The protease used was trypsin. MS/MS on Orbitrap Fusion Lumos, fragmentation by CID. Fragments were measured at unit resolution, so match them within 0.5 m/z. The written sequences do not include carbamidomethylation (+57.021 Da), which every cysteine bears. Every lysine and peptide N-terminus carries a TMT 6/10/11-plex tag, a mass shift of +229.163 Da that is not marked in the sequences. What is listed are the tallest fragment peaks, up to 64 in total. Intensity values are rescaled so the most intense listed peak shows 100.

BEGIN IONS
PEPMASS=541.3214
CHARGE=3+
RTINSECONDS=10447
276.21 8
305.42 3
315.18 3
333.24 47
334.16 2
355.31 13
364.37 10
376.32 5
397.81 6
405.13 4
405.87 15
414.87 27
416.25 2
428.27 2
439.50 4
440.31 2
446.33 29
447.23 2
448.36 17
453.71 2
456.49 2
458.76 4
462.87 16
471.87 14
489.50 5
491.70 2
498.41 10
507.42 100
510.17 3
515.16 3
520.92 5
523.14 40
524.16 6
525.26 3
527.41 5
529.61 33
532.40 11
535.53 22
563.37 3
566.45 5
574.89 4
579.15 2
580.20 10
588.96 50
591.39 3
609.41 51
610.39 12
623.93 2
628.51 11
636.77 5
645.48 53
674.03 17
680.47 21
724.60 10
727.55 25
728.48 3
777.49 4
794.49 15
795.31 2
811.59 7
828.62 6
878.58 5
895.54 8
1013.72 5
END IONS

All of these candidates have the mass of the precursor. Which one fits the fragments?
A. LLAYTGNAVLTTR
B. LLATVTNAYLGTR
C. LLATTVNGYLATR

B, sequence LLATVTNAYLGTR. Per candidate, the matched b and y ions number 5 for A, 16 for B and 9 for C.

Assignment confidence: 0.99
Marked peaks: b8^2 507.42, b10^2 645.48, y5 609.41, b9^2 588.96, y3 333.24, y4 446.33, b6^2 414.87, b5 727.55, p-H2O^3 535.53, y6 680.47, y8^2 448.36, b11^2 674.03, b7-H2O^2 462.87, y7 794.49, b6-H2O^2 405.87, b7^2 471.87, y5 iso1 610.39, b4 628.51, b12^2 724.60, b5^2 364.37, b9-H2O^2 580.20, y8 895.54, y2 276.21, y7^2 397.81, b6 828.62, b3 527.41, b8 1013.72, y7-NH3 777.49, y5-H2O 591.39, b5 iso1 728.48, y4 iso1 447.23, b2 456.49, y7 iso1 795.31